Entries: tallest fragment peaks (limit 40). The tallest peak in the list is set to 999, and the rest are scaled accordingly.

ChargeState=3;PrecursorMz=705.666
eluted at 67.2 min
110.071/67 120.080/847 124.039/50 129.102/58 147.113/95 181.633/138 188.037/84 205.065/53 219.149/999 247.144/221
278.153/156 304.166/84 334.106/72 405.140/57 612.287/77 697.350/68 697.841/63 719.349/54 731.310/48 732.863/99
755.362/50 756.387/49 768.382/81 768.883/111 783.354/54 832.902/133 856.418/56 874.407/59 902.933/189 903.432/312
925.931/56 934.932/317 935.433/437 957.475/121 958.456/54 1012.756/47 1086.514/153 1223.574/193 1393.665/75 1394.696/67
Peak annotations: {"147.113": "y1 +K", "278.153": "y2 +M", "856.418": "y7", "957.475": "y8 +T", "1086.514": "y9 +E", "1223.574": "y10 +H", "612.287": "y10 2+", "1393.665": "y12 +GI", "697.350": "y12 2+", "732.863": "y13 2+ +A", "768.382": "y14 2+ +A", "832.902": "y15 2+ +E", "934.932": "y17 2+ +GM(+15.99)", "247.144": "b2 +FV", "304.166": "b3 +G", "129.102": "y1-H2O", "902.933": "y17-CH4SO 2+", "925.931": "y17-H2O 2+", "874.407": "b9-H2O", "219.149": "a2", "205.065": "int(GM(+15.99))", "334.106": "int(GM(+15.99)E)", "110.071": "H immonium", "120.080": "F immonium", "768.883": "y14 2+ 13C", "903.432": "y17-CH4SO 2+ 13C", "935.433": "y17 2+ 13C"}
Putative peptide: FVGM(+15.99)EAAGIHETTYNSIMK - almost certain
Theoretical neutral mass: 2113.9813 Da; Bond coverage: 12 of 18; Residues the ladder does not order: F1-V2, G8-I9, T13-I17

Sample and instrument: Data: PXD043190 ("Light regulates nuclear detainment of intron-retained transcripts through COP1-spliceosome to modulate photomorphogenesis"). Sample: Arabidopsis thaliana. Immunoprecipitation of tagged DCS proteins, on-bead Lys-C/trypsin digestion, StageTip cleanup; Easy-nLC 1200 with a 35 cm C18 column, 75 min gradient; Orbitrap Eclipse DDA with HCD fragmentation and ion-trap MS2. Protein digestion was performed with trypsin. The fragmentation method was HCD.